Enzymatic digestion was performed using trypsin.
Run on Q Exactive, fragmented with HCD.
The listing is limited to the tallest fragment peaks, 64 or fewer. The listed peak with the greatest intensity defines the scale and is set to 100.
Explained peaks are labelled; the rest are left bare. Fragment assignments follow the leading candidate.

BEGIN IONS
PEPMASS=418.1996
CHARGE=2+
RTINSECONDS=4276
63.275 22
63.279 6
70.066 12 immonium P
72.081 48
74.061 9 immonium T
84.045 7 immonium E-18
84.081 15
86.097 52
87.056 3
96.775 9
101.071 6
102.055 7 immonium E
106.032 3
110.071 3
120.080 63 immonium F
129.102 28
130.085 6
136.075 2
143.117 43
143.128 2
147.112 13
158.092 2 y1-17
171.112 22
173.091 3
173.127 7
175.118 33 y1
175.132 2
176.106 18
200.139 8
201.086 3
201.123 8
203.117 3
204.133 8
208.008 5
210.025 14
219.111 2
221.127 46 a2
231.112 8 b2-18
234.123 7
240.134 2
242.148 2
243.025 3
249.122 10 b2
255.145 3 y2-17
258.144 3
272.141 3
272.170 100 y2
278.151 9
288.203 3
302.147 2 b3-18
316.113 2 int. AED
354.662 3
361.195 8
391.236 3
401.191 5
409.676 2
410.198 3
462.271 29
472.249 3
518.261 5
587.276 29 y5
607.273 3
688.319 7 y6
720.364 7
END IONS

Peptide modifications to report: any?
No, there is none to report.

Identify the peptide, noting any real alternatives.
FTAEDPR
Probability: 90%